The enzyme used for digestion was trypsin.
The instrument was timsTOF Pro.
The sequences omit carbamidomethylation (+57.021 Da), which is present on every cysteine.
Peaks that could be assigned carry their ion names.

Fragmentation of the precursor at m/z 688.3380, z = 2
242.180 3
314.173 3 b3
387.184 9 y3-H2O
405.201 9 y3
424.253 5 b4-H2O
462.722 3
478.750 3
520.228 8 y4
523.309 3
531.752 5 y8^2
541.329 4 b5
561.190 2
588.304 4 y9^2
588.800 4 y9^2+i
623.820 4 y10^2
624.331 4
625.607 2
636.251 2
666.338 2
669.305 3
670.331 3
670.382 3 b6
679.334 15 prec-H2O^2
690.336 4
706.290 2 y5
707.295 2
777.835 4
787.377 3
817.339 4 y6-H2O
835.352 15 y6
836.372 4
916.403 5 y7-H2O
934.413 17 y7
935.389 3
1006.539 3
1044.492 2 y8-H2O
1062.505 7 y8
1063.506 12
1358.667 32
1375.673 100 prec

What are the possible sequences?
EALKVEWDEEK - 99%

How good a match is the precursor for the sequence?
The calculated value is m/z 688.3406, and the resulting error is -3.8 ppm.

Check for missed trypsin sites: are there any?
1: after K4.

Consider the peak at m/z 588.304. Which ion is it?
Identity of m/z 588.304: y9^2 - the last 9 residues (LKVEWDEEK), charge 2+.

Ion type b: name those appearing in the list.
b3, b5 and b6.